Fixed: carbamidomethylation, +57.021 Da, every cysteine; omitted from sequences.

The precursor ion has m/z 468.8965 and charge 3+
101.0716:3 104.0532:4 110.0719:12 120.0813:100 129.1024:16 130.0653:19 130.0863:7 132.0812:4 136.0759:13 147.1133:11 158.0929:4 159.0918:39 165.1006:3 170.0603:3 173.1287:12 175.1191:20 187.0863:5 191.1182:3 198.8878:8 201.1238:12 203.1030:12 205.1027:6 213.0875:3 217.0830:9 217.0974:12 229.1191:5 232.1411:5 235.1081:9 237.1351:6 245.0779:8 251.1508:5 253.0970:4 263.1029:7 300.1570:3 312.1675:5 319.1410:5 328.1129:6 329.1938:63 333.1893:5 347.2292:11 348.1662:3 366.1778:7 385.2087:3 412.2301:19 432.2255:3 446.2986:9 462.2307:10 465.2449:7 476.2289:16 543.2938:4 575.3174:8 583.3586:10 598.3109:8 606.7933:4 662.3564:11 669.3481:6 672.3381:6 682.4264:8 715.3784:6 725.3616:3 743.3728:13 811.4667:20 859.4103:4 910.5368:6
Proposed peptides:
1. KWDLEAWM(ox)PGR [confident, 99%]
Mods: oxidation on M8; Calculated mass: 1403.6656 Da; Mass error: +1.5 ppm; Share of listed intensity explained: 33%; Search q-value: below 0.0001; Precursor neutral mass: 1403.668 Da; Order not shown by the fragments: K1-W2, D3-L4
Peaks accounted for:
101.0716 3 ?
104.0532 4 immonium M
110.0719 12 ?
120.0813 100 ?
129.1024 16 ?
130.0653 19 ?
130.0863 7 ?
132.0812 4 ?
136.0759 13 ?
147.1133 11 ?
158.0929 4 b2 2+
159.0918 39 immonium W
165.1006 3 y3 2+
170.0603 3 ?
173.1287 12 ?
175.1191 20 y1
187.0863 5 ?
191.1182 3 ?
198.8878 8 ?
201.1238 12 ?
203.1030 12 ?
205.1027 6 ?
213.0875 3 ?
217.0830 9 ?
217.0974 12 ?
229.1191 5 ?
232.1411 5 y2
235.1081 9 ?
237.1351 6 ?
245.0779 8 ?
251.1508 5 ?
253.0970 4 ?
263.1029 7 ?
300.1570 3 ?
312.1675 5 y3-NH3
319.1410 5 ?
328.1129 6 ?
329.1938 63 y3
333.1893 5 ?
347.2292 11 ?
348.1662 3 ?
366.1778 7 ?
385.2087 3 ?
412.2301 19 y4-CH4SO
432.2255 3 ?
446.2986 9 ?
462.2307 10 ?
465.2449 7 ?
476.2289 16 y4
543.2938 4 b4
575.3174 8 ?
583.3586 10 ?
598.3109 8 y5-CH4SO
606.7933 4 ?
662.3564 11 ?
669.3481 6 y6-CH4SO
672.3381 6 b5
682.4264 8 ?
715.3784 6 a6
725.3616 3 b6-H2O
743.3728 13 b6
811.4667 20 ?
859.4103 4 ?
910.5368 6 ?
Apparently also in the isolation window: FDETVEVHVSLK (3+), giving y1 = 147.1133; b2 = 263.1029; y3 = 347.2292; y4 = 446.2986; y5 = 583.3586; y6 = 682.4264; y7 = 811.4667; y8 = 910.5368

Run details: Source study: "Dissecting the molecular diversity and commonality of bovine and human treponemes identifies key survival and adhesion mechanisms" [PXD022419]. Sample details: organism: Treponema phagedenis; material: cell pellet. Digestion protease: trypsin. Which instrument? Q Exactive.